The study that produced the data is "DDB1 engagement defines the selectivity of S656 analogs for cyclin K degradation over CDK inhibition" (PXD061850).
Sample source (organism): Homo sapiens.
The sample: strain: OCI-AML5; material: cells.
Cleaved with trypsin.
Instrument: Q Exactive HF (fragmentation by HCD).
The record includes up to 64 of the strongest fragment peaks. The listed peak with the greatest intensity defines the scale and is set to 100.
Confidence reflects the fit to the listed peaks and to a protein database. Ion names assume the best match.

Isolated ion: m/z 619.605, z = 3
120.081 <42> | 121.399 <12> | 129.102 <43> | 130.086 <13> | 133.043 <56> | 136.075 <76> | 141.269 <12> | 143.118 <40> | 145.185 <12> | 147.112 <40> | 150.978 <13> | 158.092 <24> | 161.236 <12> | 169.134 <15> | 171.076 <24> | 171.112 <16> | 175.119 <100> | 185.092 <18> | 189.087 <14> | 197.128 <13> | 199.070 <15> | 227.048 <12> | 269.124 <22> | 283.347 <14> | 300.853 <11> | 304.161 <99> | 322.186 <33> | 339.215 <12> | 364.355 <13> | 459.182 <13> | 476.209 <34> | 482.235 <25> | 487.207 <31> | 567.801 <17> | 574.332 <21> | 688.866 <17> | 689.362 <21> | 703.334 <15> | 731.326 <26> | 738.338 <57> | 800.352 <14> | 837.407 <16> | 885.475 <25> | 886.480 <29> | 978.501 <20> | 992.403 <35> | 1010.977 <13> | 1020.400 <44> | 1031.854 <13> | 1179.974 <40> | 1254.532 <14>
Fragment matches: {"175.119": "y1+", "304.161": "y2+", "476.209": "y4+", "738.338": "y6+", "837.407": "y7+", "171.076": "b2+", "487.207": "b4+", "731.326": "b6+", "1020.400": "b8+", "158.092": "y1-NH3+", "459.182": "y4-NH3+", "703.334": "a6+", "992.403": "a8+", "120.081": "immonium F", "133.043": "immonium C(cam)", "136.075": "immonium Y"}
Proposed sequence: [+26.0157]-SGC[+57.0215]RPFC[+57.0215]EVYVGDER (fairly confident, 85%)
Modified residues: an acetaldehyde adduct on the N-terminus, carbamidomethylation on C3 and carbamidomethylation on C7
Cleavages seen: 8 of 14
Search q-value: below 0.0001
Neutral mass: 1855.793 Da